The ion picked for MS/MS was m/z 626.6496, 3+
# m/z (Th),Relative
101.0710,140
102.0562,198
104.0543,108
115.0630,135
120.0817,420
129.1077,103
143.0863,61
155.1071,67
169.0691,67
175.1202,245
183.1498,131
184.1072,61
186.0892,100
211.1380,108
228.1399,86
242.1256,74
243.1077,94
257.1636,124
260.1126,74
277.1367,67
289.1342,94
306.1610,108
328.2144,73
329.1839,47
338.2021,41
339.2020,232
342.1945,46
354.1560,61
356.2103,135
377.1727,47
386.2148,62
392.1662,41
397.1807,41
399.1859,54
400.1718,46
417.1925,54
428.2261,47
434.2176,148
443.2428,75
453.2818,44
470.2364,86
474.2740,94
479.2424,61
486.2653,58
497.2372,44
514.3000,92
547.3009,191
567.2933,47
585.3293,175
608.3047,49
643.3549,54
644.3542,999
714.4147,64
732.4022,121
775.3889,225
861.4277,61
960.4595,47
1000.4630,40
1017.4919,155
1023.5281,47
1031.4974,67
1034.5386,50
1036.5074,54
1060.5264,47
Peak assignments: 644.35 [y5], 120.08 [imm. F], 175.12 [y1], 339.20 [b3-NH3], 775.39 [y6], 102.06 [imm. E], 547.30 [y4], 585.33 [b6], 1017.49 [y9], 434.22 [y3], 101.07 [imm. Q], 257.16 [b2], 732.40 [b7], 306.16 [y2], 104.05 [imm. M], 289.13 [y2-NH3], 243.11 [internal-GGQ], 514.30 [b5], 479.24 [b10-H2O²⁺], 417.19 [y3-NH3], 329.18 [internal-VSAA], 960.46 [y8], 1000.46 [y9-NH3]
Candidates, best first:
1. KQVSAAFEGGQMPLQMR [99%]
Modifications: none; Calculated monoisotopic mass: 1876.9288 Da; Precursor mass error: -1.0 ppm; Intensity explained: 60%; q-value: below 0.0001; Source protein: Large ribosomal subunit protein uL15 (rplO, P0C544); Location: 45-61; Precursor neutral mass: 1876.927 Da

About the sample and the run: The sample originates from Corynebacterium glutamicum ATCC 13032. Recorded for this sample: strain: ATCC 13032; genotype: wild type; material: cells; medium: glucose minimal medium; time: late exponential phase; treatment: regular iron; dose: 36 µM iron. The digestion used trypsin. Spectra were acquired on TripleTOF 6600.